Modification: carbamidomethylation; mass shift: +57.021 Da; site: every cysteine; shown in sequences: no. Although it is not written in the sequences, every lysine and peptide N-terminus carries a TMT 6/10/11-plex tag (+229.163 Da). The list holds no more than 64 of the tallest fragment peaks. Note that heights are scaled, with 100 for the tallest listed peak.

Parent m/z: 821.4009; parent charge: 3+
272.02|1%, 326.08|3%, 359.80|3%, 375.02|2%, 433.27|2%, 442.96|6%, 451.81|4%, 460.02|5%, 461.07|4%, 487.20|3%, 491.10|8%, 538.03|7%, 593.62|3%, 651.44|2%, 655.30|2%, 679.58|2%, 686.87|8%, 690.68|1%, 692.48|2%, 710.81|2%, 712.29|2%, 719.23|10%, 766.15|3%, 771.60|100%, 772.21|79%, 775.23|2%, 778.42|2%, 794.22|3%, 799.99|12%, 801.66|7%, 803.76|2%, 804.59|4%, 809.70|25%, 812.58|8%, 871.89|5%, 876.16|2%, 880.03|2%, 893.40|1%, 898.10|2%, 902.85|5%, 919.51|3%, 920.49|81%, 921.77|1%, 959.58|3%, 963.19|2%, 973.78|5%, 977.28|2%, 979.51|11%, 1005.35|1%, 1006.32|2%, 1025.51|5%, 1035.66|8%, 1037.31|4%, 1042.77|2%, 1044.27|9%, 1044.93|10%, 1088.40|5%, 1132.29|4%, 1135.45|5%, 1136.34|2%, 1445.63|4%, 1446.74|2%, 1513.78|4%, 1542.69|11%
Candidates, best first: {"SIGSSGTTPPYCCVDLYSLR": "secure"}
Mods: only the fixed ones
Chemical formula: C103[13C]4H169N26[15N]O35S2
Matched intensity: 46%
Source protein: BCAS3 microtubule associated cell migration factor (Bcas3, Q8CCN5)
Position in protein: 154-173
Organism: Mus musculus
Peak assignments: y5 at 651.44, y8 at 1025.51, y11 at 1445.63, y12 at 1542.69, y12^2+ at 771.60, b3 at 487.20, b8 at 920.49, b12^2+ at 719.23, b17^2+ at 1044.93, y17-H2O^2+ at 979.51, b17-H2O^2+ at 1035.66, y11 13C at 1446.74

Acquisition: The study's record names Homo sapiens and Mus musculus. Sorted reticulocytes lysed in urea, reduced/alkylated, chloroform-methanol precipitated, Trypsin/LysC digested, TMT labeled, pooled, basic pH reversed-phase fractionated (12 fractions), nanoLC on Accucore C18, Orbitrap Lumos/Ascend with FAIMS in SPS-MS3 mode. Conditions of this sample: material: sorted blood reticulocytes; method: TMT multiplexed, SPS-MS3 with FAIMS; fraction: BPRP fraction 07. Enzyme used for proteolysis: trypsin. Which fragmentation method? CID. Fragments were measured at unit resolution, so match them within 0.5 m/z.